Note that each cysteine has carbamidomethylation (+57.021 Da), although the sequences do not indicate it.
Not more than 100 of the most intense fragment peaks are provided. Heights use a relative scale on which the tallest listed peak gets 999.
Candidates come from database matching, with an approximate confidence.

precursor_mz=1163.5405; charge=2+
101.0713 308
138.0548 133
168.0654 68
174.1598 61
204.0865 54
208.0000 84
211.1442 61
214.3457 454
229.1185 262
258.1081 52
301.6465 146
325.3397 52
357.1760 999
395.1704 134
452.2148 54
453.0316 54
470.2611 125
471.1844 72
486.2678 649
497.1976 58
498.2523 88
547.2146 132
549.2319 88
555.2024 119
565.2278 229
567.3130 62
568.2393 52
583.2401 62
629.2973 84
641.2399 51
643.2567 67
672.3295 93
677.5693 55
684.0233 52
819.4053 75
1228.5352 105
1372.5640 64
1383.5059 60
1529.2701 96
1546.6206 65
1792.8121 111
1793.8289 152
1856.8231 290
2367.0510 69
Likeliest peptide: VEQLPLTDAMFM[+15.9949]DFGEPNQK
Confidence: 85%
Formula: C102H156N24O34S2
Theoretical neutral mass: 2325.0657 Da
Precursor error: +0.3 ppm
Explained intensity: 55%
Cleavages seen: 8 of 19
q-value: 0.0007
Neutral mass: 2325.066 Da
Residues whose order the peaks leave open: V1-E2, L6-M10, F11-D13, G15-E16, P17-K20
Identified fragments:
b3: 357.1760
y4: 486.2678
imm Q: 101.0713
y16: 1856.8231
b2: 229.1185
y16-CH4SO M+1: 1793.8289
b4: 470.2611
y16-CH4SO: 1792.8121
y10: 1228.5352
y6: 672.3295
int(PLTDAM): 629.2973
y7: 819.4053
b5: 567.3130
int(LP): 211.1442
int(EQ): 258.1081

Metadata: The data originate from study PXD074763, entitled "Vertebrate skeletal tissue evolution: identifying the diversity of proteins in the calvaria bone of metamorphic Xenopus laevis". The sample was obtained from Xenopus laevis. Conditions of this sample: material: calvaria bone (frontoparietal); time: stage NF60 (metamorphic tadpole). For digestion, trypsin was used. Source instrument: Q Exactive HF-X. Fragment m/z values are singly charged equivalents where a charge could be assigned, and as recorded otherwise.